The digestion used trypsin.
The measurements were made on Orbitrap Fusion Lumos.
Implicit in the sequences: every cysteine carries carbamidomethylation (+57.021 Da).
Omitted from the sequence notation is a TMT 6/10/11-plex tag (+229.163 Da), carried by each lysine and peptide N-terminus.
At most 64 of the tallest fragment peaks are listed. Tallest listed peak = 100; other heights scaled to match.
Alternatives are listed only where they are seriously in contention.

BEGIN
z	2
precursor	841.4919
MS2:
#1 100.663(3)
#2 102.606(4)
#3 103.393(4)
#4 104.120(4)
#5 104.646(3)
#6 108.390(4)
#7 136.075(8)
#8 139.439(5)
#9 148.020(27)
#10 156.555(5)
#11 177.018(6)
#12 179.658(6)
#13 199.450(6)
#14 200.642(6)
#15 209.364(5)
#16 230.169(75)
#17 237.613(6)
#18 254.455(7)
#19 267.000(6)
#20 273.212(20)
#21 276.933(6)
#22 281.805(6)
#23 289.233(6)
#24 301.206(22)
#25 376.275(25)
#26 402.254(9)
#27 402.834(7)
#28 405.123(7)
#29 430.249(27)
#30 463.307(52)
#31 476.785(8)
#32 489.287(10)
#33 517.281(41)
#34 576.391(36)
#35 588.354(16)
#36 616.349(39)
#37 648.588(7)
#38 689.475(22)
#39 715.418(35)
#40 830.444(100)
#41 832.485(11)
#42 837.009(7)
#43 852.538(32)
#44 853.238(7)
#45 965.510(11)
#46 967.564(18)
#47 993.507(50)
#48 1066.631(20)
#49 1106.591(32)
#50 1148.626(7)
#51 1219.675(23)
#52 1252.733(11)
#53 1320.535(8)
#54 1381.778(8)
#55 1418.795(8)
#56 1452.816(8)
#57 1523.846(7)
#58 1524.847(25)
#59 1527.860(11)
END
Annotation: b6 (830.444); intact tag (230.169); y2 (463.307); b7 (993.507); b3 (517.281); b4 (616.349); y3 (576.391); b5 (715.418); y5 (852.538); b8 (1106.591); b2 (430.249); y1 (376.275); b9 (1219.675); y4 (689.475); b1 (301.206); a1 (273.212); y7 (1066.631); y6 (967.564); a4 (588.354); a7 (965.510); y9 (1252.733); precursor-H2O++ (832.485); a3 (489.287); a2 (402.254); Imm-Y (136.075); y10 (1381.778)
Peptide call: AQ[Deamidated]SVVDYLISK
Probability correct: 0.99
PTMs: deamidation on Q2
Calculated monoisotopic mass: 1680.9704 Da
Precursor mass error: -0.7 ppm
Explained intensity: 76%
Cleavages seen: 10 of 10